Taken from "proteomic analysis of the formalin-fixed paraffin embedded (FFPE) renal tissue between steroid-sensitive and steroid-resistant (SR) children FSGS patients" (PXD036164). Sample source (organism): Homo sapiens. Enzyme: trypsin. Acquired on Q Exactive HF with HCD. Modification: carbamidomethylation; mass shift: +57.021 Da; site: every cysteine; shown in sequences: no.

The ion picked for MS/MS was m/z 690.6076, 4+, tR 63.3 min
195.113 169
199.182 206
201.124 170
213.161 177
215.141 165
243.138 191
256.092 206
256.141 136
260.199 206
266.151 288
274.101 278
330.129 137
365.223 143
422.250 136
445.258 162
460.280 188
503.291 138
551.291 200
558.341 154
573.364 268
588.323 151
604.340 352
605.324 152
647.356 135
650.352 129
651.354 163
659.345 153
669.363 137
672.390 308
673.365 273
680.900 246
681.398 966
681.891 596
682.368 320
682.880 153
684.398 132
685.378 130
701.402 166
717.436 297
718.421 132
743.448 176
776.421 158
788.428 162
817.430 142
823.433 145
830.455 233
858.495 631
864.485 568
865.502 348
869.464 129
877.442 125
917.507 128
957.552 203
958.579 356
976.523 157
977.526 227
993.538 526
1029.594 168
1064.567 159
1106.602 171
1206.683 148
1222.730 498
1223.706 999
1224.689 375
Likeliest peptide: VLAGLYNPGDGHIDPYSLTM(+15.99)ALAAGAR 60% / none of these 40%
Peak assignments:
b2 213.161
y5 445.258
y6 558.341
y13²⁺ 669.363
y8 776.421